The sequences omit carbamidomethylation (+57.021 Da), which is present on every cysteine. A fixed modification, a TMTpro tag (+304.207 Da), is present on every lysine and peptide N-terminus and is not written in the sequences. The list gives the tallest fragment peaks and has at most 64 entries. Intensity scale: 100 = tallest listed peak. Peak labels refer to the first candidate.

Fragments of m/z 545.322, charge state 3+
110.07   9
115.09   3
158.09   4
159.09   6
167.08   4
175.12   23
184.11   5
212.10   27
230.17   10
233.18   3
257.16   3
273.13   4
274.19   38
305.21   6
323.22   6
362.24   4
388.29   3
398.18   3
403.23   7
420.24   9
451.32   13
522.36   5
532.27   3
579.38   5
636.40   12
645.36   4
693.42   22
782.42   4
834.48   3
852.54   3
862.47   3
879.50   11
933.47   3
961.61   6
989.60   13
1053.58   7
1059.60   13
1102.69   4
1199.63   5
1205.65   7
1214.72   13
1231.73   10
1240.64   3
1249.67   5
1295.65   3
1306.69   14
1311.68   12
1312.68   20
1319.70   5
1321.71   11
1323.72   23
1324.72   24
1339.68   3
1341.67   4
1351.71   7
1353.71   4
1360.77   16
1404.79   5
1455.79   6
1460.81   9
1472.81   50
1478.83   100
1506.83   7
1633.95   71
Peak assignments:
y1 +R: 175.12
y2 +V: 274.19
y3 +E: 403.23
y4 +E: 532.27
y5 +I: 645.36
y6 +H: 782.42
y7 +K: 1214.72
b1 +D: 420.24
b2 +K: 852.54
b3 +H: 989.60
b4 +I: 1102.69
b5 +E: 1231.73
b6 +E: 1360.77
y1-17: 158.09
y2-17: 257.16
a3: 961.61
prec: 1633.95
Imm-H: 110.07
cleaved tag: 305.21
Candidate: DKHIEEVR
Conf.: 99%
Modified residues: only the fixed ones; Calculated monoisotopic mass: 1632.9444 Da; Bonds covered: 7 of 7; Source protein: Stathmin (STMN1, A0A9F2REG9); Residues whose order the peaks leave open: none

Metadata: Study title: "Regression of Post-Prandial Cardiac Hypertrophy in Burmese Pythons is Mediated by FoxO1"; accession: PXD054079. Source organism: Python bivittatus. Experimental condition: material: heart ventricle tissue; mixed: pooled feeding timepoints (TMT multiplex). The protease used was trypsin. MS/MS acquired on Q Exactive HF-X. Fragment peaks have been charge-reduced to 1+ wherever their charge could be determined.